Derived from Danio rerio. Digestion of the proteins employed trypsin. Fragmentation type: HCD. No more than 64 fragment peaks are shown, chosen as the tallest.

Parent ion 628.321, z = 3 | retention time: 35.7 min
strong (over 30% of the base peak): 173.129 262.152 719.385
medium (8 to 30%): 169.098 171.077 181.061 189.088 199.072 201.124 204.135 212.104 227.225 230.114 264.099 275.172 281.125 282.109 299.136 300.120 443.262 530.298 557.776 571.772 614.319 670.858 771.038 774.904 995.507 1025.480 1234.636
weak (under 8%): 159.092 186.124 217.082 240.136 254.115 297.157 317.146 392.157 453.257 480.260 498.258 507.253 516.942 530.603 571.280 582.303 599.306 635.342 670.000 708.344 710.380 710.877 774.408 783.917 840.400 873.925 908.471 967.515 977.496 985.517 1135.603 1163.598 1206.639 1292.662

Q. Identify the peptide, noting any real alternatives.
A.
1) ESTQPAQRPATWSPAAGK [99%]

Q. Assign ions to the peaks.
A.
- 159.092: W immonium
- 169.098: PA internal
- 186.124: y2-H2O
- 189.088: a2
- 199.072: b2-H2O
- 204.135: y2
- 212.104: TQ-H2O internal
- 217.082: b2
- 230.114: TQ internal
- 240.136: PAA internal
- 275.172: y3
- 297.157: QPA internal
- 299.136: STQ-H2O internal
- 300.120: b3-H2O
- 317.146: STQ internal
- 443.262: y5
- 453.257: PAQR internal
- 530.298: y6
- 635.342: y12 2+
- 670.858: y13 2+
- 710.380: y14-H2O 2+
- 710.877: y14-NH3 2+
- 719.385: y14 2+
- 774.408: y15-H2O 2+
- 774.904: y15-NH3 2+
- 985.517: y10

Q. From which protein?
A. Protein kinase C-binding protein 1,-like (prkcbp1l, F1QYK7), residues 829 to 846.

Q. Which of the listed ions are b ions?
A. b2.

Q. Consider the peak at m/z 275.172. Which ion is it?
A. The signal at m/z 275.172 corresponds to y3, namely the last 3 residues (AGK), charge 1+.

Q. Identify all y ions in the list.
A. y2, y3, y5, y6, y10, y12, y13 and y14.